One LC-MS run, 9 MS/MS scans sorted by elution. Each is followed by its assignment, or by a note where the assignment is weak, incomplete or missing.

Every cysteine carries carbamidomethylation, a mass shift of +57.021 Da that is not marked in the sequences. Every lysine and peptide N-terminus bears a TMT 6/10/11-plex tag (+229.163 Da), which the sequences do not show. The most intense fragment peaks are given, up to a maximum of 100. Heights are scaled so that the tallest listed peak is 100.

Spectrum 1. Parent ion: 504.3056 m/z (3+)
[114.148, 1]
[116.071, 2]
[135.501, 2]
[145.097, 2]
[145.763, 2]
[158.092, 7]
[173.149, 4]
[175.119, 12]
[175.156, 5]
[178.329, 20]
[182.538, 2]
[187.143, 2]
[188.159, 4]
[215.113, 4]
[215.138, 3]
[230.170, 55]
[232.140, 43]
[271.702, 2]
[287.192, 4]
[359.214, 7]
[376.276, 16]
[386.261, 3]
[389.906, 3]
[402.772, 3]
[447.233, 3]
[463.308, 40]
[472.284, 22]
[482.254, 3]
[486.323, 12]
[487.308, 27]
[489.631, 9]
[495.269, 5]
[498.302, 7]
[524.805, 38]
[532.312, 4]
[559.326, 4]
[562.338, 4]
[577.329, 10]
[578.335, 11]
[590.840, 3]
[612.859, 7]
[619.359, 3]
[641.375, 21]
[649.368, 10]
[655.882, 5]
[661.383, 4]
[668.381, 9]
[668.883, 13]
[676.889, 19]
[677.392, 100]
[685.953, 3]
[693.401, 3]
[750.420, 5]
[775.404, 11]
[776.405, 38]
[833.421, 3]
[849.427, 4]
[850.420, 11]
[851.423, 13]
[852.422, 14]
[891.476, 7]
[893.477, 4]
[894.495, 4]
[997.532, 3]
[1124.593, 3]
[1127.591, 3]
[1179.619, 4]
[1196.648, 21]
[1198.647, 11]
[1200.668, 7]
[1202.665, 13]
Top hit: GTSKTDSK 0.75
What each peak is: whole tag (230.170), b1 (287.192), y1 (376.276), y2 (463.308), prec-H2O^3+ (498.302), b6^2+ (524.805), y6^2+ (562.338), y3 (578.335), y7^2+ (612.859)

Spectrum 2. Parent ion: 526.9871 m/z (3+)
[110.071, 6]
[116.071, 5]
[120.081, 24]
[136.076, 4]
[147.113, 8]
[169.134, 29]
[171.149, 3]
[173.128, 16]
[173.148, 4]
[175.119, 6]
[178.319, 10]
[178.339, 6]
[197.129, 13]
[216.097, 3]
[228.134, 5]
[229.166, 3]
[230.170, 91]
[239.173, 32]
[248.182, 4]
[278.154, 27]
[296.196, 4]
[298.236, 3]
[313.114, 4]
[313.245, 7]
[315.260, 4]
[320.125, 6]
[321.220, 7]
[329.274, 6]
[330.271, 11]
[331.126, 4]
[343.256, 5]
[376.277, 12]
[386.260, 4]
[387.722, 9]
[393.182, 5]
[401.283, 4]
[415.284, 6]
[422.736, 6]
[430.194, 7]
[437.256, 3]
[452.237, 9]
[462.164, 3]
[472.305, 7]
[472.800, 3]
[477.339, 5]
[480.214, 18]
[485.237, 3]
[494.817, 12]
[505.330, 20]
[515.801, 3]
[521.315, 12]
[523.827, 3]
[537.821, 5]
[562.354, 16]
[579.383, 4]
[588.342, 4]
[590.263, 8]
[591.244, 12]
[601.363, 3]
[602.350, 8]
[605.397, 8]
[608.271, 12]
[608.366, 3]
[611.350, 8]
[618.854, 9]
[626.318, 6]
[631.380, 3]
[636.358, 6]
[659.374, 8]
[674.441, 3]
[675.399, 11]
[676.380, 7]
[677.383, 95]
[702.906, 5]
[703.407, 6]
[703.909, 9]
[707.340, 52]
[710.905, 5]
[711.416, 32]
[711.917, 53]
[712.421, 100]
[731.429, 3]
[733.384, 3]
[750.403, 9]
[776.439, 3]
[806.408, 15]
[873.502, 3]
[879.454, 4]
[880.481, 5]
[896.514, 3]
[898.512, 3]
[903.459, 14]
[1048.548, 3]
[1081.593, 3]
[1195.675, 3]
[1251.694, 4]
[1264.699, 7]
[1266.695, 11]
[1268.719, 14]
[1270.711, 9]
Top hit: none found

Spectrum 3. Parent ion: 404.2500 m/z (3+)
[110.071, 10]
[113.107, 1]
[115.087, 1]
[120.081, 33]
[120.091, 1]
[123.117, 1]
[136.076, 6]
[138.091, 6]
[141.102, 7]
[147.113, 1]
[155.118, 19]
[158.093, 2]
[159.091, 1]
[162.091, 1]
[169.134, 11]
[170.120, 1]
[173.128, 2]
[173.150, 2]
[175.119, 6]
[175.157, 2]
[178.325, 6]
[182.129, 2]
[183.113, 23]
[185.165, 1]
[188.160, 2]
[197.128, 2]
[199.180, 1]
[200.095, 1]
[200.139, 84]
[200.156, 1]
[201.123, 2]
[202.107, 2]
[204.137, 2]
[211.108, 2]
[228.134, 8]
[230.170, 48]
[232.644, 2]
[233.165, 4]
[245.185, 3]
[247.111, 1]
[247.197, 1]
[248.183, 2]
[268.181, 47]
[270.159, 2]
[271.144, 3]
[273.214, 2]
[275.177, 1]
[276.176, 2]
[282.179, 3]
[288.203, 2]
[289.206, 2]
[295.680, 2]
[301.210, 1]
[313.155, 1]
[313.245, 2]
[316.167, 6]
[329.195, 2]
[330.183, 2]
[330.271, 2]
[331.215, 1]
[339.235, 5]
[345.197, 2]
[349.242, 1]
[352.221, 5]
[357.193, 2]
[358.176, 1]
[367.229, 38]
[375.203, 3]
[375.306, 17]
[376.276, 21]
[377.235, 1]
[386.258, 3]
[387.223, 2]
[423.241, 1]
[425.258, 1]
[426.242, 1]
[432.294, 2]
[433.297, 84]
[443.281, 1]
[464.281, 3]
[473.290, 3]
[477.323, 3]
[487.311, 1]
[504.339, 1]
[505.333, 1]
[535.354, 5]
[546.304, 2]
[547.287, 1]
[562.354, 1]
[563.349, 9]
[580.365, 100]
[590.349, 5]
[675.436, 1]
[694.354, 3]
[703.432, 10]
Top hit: unknown

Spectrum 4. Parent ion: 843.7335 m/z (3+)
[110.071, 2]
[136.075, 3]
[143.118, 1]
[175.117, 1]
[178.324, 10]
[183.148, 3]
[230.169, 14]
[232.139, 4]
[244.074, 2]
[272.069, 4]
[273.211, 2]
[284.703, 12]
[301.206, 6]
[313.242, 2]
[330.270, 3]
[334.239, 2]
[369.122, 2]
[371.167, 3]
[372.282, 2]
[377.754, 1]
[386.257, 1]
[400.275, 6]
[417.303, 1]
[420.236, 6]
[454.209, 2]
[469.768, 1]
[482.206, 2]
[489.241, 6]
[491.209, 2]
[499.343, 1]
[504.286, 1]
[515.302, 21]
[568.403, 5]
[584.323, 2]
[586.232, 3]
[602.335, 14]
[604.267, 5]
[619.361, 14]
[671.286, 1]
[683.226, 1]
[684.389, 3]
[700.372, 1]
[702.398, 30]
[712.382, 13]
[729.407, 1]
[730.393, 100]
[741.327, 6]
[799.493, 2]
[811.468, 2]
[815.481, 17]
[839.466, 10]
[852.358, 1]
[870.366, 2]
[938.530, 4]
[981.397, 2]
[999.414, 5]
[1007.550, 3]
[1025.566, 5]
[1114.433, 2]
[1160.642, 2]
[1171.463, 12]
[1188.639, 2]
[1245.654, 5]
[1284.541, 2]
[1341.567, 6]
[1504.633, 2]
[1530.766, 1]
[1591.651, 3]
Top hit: none found

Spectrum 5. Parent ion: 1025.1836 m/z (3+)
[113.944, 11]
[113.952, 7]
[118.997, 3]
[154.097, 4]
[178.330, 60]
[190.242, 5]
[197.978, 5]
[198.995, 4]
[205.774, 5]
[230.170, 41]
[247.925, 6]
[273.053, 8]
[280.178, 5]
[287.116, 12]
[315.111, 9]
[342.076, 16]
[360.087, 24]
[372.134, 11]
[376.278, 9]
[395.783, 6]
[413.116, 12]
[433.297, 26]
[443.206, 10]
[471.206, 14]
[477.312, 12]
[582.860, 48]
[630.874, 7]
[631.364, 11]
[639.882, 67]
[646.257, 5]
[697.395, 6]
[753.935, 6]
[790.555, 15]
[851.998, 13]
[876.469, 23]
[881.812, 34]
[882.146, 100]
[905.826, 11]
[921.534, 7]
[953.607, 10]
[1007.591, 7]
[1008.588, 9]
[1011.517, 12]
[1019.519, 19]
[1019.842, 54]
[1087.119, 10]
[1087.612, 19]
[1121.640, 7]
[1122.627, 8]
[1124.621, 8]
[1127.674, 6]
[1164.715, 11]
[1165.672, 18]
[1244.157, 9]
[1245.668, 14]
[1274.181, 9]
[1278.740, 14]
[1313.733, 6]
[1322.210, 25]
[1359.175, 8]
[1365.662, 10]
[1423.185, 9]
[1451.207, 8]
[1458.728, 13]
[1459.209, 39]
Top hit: no reliable match

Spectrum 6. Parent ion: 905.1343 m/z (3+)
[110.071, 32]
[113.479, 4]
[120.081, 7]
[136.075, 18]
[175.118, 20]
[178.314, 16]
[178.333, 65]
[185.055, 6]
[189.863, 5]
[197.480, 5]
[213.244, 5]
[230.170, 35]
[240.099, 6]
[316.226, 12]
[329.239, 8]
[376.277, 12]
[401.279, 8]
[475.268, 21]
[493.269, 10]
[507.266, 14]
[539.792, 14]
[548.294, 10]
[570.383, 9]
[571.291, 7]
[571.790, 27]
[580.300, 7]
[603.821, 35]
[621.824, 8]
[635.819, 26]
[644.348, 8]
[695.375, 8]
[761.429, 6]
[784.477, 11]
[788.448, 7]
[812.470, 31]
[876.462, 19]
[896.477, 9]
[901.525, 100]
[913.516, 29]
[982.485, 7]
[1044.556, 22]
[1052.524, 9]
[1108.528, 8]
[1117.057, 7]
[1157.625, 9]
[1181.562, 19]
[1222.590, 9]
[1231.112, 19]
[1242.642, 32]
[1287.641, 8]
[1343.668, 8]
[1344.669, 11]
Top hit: no peptide assigned

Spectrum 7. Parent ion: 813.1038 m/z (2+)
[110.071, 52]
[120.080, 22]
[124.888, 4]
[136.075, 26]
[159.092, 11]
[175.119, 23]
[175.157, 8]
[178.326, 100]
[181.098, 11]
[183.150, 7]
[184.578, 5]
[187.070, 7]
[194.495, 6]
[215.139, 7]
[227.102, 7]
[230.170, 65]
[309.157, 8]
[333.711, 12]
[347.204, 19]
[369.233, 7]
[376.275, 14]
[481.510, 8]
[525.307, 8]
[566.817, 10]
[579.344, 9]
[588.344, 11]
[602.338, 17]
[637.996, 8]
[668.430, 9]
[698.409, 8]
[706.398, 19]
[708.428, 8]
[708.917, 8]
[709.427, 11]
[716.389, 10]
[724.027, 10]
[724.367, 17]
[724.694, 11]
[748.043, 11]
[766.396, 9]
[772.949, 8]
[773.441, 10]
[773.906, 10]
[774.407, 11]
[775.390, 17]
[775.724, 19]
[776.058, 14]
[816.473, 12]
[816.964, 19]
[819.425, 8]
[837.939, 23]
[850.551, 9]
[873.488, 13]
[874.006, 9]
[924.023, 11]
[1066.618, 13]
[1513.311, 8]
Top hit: unknown

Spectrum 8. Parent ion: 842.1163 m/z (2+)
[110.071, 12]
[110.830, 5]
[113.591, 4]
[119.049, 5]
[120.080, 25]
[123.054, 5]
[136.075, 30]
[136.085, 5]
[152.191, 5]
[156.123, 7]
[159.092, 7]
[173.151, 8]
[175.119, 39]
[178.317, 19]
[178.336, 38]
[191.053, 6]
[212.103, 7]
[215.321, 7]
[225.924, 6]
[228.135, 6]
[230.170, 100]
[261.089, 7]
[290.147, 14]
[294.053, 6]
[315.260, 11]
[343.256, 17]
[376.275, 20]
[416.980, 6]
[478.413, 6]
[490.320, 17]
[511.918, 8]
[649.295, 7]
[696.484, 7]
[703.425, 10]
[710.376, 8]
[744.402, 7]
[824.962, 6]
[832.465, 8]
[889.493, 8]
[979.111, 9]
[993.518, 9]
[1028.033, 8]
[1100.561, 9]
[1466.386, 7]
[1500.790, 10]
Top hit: unknown

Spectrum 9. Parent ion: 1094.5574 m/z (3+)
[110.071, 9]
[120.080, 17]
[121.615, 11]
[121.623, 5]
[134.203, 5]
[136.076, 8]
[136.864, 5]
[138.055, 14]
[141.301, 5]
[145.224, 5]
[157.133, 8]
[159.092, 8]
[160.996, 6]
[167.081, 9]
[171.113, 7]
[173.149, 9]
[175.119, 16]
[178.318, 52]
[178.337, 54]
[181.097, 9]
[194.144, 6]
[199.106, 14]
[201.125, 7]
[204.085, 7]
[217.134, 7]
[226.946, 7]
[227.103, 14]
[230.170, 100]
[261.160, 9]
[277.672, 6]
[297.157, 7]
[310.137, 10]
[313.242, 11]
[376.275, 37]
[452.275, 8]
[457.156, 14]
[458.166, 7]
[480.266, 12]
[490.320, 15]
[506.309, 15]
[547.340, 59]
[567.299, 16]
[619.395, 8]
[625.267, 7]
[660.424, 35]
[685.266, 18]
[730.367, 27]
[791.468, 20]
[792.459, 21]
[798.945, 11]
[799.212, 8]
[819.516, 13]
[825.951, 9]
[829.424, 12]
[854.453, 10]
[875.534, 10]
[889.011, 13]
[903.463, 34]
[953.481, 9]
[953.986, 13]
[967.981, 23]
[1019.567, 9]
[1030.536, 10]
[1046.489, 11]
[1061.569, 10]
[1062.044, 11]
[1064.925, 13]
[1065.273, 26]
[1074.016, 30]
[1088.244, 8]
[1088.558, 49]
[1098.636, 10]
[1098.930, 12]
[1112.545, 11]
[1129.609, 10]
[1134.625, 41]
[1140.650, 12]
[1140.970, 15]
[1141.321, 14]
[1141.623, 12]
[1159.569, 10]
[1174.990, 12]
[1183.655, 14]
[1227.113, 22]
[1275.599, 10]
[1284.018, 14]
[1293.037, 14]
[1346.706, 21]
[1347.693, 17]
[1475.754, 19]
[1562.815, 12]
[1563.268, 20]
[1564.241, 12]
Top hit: no reliable match
Some peaks fit a peptide that may have been co-isolated: SYSYVCGISSKDEPDWESLIFLAR, 3+, precursor 1094.22. Ions: y1 (175.119), b2 (480.266), y4 (506.309), b3 (567.299), y5 (619.395), b5 (829.424), y9 (1134.625), b8 (1159.569), y11 (1346.706), y12 (1475.754)

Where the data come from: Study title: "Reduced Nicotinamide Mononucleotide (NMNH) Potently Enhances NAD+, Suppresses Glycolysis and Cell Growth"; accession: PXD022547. Sample organism: Homo sapiens. Experimental condition: material: cultured cells. The protease used was trypsin. Recorded with HCD fragmentation (instrument: Orbitrap Fusion Lumos).